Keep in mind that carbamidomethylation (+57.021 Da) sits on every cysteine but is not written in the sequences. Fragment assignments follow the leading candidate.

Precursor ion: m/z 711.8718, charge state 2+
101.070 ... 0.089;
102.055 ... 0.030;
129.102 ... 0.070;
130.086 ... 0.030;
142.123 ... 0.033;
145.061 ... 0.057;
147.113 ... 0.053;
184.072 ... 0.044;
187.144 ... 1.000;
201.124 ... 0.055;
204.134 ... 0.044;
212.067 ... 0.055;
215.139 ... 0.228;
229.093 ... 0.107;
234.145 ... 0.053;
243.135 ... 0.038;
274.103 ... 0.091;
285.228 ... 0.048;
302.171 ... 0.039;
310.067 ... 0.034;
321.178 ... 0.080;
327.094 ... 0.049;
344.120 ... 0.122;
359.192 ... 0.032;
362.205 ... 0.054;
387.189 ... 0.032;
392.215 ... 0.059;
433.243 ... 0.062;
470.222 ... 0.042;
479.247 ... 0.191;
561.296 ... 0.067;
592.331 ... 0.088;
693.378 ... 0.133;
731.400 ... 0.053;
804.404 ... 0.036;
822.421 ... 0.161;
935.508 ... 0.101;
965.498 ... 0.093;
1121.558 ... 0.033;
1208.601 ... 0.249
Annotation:
187.144: a2
1208.601: y12
215.139: b2
479.247: y5
822.421: y8
693.378: y7
935.508: y9
274.103: int. SGE
592.331: y6
321.178: y3
129.102: y1-H2O
392.215: y4
145.061: int. SG
201.124: int. LS
234.145: y2
147.113: y1
470.222: b5-H2O
302.171: b3
243.135: int. EI
804.404: y8-H2O
387.189: int. LSGE
359.192: b4
130.086: y1-NH3
102.055: imm E
Rank 1: TLSGEIETLSASSK
Estimated probability: 99%
Chemical formula: C59H103N15O25
Intensity explained: 75%
Precursor neutral mass: 1421.729 Da
Residues the ladder does not order: T1-L2
Likely interfering peptide: NNDISFGLGAAGTGK/2 at m/z 711.36, with y2 204.134, b2 229.093, b3 344.120, y4 362.205, y5 433.243, y7 561.296, y9 731.400

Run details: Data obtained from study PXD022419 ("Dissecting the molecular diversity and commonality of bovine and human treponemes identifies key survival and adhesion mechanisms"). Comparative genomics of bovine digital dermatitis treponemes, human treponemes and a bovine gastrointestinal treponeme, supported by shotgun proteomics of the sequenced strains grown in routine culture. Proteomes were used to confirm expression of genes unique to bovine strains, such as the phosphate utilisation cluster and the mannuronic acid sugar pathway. Recorded for this sample: organism: Treponema pedis; material: cell pellet. Digestion of the proteins employed trypsin. Recorded on Q Exactive.